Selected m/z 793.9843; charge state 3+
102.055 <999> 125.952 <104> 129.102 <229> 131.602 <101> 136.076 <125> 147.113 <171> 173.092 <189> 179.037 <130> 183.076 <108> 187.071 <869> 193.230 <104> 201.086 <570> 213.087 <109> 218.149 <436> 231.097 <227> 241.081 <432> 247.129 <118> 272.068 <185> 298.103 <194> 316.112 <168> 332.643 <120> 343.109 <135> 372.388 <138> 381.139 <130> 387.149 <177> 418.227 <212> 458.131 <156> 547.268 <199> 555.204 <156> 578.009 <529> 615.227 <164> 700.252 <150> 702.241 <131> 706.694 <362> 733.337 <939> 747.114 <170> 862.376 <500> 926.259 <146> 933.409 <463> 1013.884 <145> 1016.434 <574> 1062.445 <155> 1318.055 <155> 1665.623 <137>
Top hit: EEGEQEEGETEAEAEGEEAEAK - fairly confident
Chemical formula: C93H142N24O49
Calculated mass: 2378.9357 Da
Error: -2.0 ppm
Share of listed intensity explained: 64%
Source protein: Neurofilament medium polypeptide (NEFM, P07197)
Organism: Homo sapiens
Measured neutral mass: 2378.931 Da
Order not fixed by the main ion series: E1-G3, E4-E6, E7-A12, G16-E17, A19-E20
Peak annotations: y1 at 147.113 | y2 at 218.149 | y4 at 418.227 | y5 at 547.268 | y7 at 733.337 | y8 at 862.376 | y9 at 933.409 | y10 at 1062.445 | b3 at 316.112 | b6 at 702.241 | y1-H2O at 129.102 | b2-H2O at 241.081 | b3-H2O at 298.103 | b5-H2O at 555.204 | a1 at 102.055 | a2 at 231.097 | int. EA-CO at 173.092 | int. EA-H2O at 183.076 | int. EG at 187.071 | int. EA at 201.086 | int. EQE at 387.149

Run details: Source organism: Homo sapiens. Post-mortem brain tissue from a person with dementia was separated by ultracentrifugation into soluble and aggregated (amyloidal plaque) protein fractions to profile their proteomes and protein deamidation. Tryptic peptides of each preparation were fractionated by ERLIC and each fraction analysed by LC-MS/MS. The sample: run type: fraction series; material: post-mortem brain tissue; clinical group: dementia; fraction: ERLIC fraction 23. Protein digestion was performed with trypsin. The spectra were recorded with HCD fragmentation.